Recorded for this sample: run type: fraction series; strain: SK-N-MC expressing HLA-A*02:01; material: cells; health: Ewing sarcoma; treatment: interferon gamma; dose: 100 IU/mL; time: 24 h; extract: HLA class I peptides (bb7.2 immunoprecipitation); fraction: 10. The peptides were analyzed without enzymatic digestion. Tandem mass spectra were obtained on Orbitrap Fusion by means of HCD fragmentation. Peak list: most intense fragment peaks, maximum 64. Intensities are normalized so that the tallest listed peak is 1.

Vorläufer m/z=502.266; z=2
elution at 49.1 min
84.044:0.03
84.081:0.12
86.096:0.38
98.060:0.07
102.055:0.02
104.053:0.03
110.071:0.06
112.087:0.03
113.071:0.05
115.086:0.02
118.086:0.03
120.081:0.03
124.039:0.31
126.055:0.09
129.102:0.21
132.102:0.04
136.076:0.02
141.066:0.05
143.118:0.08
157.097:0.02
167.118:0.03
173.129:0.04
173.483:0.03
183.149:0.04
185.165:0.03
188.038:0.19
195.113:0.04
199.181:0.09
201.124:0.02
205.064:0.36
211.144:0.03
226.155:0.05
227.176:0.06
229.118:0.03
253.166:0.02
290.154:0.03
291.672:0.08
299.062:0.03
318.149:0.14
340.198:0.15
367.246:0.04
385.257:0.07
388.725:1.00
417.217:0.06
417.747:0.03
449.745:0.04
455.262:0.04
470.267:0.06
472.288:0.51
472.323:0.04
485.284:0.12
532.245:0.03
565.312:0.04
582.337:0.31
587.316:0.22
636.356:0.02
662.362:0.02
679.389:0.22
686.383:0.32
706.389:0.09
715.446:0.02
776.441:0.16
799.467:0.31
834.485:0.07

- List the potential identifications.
  GM[+15.9949]IVDPLRS (very high, 99%)

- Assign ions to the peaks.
  472.288,y4
86.096,L/I immonium
205.064,b2
686.383,y6
799.467,y7
587.316,y5
318.149,b3
834.485,b8-CH4SO
470.267,precursor-CH4SO^2+
417.217,b4
141.066,b2-CH4SO
449.745,b8^2+
367.246,internal PLR
455.262,y4-NH3
104.053,M immonium
532.245,b5
290.154,a3
112.087,R-NH3 immonium

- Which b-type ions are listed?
  b2, b3, b4, b5 and b8.

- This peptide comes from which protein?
  Proteasome inhibitor PI31 subunit (PSMF1, Q92530), residues 207 to 215.